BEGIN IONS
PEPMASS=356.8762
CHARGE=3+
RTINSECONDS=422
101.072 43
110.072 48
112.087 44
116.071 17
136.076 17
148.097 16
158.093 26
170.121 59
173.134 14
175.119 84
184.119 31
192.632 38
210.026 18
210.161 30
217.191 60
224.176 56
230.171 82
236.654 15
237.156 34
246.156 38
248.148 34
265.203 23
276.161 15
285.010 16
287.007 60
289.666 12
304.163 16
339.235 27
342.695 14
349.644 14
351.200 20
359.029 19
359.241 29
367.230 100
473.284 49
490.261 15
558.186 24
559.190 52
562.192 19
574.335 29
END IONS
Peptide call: [+229.1629]-HQTNLAR (prob. 99%)
Chemical formula: C42[13C]4H78N15[15N]O13; Theoretical neutral mass: 1067.6039 Da; Mass error: +2.7 ppm; Cleavages seen: 6 of 6; Neutral mass: 1067.607 Da; Residues the ladder does not order: none
Peak assignments: b1+ = 367.230 | y1+ = 175.119 | intact tag = 230.171 | y4+ = 473.284 | imm H = 110.072 | imm R-NH3 = 112.087 | imm Q = 101.072 | y2+ = 246.156 | b2++ = 248.148 | b1++ = 184.119 | y3+ = 359.241 | y5+ = 574.335 | a1+ = 339.235 | y1-NH3+ = 158.093 | parent-NH3+++ = 351.200 | y6-H2O++ = 342.695 | b3-H2O++ = 289.666

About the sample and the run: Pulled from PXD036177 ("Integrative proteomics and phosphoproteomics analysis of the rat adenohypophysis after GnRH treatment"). Biological source: Rattus norvegicus. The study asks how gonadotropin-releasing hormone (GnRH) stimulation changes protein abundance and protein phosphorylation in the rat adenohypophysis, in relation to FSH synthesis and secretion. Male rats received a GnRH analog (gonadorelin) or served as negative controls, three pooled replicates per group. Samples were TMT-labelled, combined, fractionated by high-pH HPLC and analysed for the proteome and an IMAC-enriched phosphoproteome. The peptides come from proteins digested with trypsin. Instrument and fragmentation method: Q Exactive HF, HCD.